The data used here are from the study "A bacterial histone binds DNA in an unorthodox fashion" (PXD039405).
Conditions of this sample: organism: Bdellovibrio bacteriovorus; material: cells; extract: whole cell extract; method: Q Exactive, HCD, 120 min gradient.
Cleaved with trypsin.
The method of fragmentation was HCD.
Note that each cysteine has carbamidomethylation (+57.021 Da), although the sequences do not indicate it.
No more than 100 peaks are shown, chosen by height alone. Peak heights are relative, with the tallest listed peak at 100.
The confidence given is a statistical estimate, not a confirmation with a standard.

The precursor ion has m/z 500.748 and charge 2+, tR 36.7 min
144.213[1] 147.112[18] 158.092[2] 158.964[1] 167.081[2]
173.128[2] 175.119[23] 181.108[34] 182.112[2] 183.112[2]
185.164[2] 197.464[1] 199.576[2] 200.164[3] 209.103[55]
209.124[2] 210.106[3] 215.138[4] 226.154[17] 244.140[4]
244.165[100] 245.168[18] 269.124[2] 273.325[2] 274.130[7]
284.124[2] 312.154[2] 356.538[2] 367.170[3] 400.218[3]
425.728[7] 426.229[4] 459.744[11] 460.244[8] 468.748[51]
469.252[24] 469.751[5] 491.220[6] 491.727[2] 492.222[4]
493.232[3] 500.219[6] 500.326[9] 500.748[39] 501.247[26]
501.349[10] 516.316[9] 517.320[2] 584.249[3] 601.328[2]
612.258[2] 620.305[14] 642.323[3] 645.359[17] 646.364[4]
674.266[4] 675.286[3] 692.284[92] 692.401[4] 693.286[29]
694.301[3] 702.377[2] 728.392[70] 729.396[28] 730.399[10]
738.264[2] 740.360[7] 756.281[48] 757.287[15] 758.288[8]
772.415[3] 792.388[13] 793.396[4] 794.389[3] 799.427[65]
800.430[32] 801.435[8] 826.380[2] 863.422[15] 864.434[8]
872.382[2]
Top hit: HAM[Oxidation]EVLER
Conf.: confident, 99%
Could also be: -
Chemical formula: C41H69N13O14S
Calculated monoisotopic mass: 999.4808 Da
Cleavages seen: 6 of 7
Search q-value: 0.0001
Protein: Mannose-1-phosphate guanyltransferase (Bd1685, Q6MME9)
Position in protein: 17-24
Observed mass: 999.481 Da
Order taken from the database: L6-E7
Peak labels: 728.392 y6-CH4SO, 799.427 y7-CH4SO, 209.103 b2, 468.748 p-CH4SO(2+), 500.748 p(2+), 181.108 a2, 800.430 y7-CH4SO iso1, 729.396 y6-CH4SO iso1, 501.247 p(2+) iso1, 469.252 p-CH4SO(2+) iso1, 175.119 y1, 645.359 y5, 863.422 y7, 792.388 y6, 730.399 y6-CH4SO iso2, 516.316 y4, 801.435 y7-CH4SO iso2, 469.751 p-CH4SO(2+) iso2, 793.396 y6 iso1, 646.364 y5 iso1, 400.218 y3-NH3, 210.106 b2 iso1, 584.249 b5, 517.320 y4 iso1, 826.380 b7, 182.112 a2 iso1, 158.092 y1-NH3